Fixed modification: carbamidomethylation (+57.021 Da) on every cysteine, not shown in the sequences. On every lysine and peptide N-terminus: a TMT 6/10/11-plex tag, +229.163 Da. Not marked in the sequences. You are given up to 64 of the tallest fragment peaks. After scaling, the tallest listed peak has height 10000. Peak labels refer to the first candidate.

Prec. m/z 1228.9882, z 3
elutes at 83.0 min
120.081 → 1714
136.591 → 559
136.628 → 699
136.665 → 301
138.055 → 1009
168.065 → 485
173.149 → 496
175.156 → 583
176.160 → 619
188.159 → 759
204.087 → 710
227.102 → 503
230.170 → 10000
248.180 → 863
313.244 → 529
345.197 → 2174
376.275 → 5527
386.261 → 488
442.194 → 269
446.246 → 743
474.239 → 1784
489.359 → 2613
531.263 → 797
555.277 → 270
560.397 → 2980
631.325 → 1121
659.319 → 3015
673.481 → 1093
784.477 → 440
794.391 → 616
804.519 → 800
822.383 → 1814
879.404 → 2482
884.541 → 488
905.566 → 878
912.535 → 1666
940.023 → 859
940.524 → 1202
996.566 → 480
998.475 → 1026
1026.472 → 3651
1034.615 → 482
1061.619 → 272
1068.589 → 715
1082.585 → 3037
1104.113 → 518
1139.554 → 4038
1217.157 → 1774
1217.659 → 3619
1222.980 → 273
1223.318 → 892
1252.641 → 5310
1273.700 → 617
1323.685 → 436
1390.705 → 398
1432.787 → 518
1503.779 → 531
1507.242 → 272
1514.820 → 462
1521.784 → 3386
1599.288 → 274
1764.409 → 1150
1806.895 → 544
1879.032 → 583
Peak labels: 120.081 (imm F); 227.102 (PE internal); 230.170 (intact tag); 345.197 (b1); 376.275 (y1); 442.194 (PESQ internal); 446.246 (a2); 474.239 (b2); 489.359 (y2); 531.263 (b3); 555.277 (PESQI internal); 560.397 (y3); 631.325 (a4); 659.319 (b4); 673.481 (y4); 794.391 (a5); 804.519 (y5); 822.383 (b5); 879.404 (b6); 905.566 (y6); 912.535 (PESQIK internal); 940.023 (y12(2+)); 940.524 (y12(2+)+i); 996.566 (y13(2+)); 998.475 (a7); 1026.472 (b7); 1034.615 (y7); 1082.585 (b15(2+)); 1104.113 (y15(2+)); 1139.554 (b8); 1217.157 (y17(2+)); 1217.659 (y17(2+)+i); 1222.980 (p-H2O(3+)); 1223.318 (p-NH3(3+)); 1252.641 (b9); 1273.700 (y18(2+)); 1323.685 (y9); 1390.705 (b20(2+)); 1503.779 (y11-H2O); 1521.784 (y11); 1806.895 (b14); 1879.032 (y12)
Peptide call: DEGQYGFLLPESQIKPTCEETMLAIK (near certain)
Elemental formula: C156[13C]12H269N34[15N]3O50S2 | Precursor mass error: +0.8 ppm | Cleavages seen: 21 of 25 | From protein: Carboxypeptidase B (CPB1, I3JEU4) | Residues: 380-405 | Species: Oreochromis niloticus | Measured neutral mass: 3683.943 Da | Residues the ladder does not order: P10-E11, S12-Q13, P16-T17, C18-E19

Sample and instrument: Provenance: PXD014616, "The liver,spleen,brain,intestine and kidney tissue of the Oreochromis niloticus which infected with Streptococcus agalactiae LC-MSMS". This one is from Oreochromis niloticus niloticus. The sample: fraction: 10. Protein cleavage by trypsin. The measurements used Q Exactive as the mass spectrometer and HCD for fragmentation.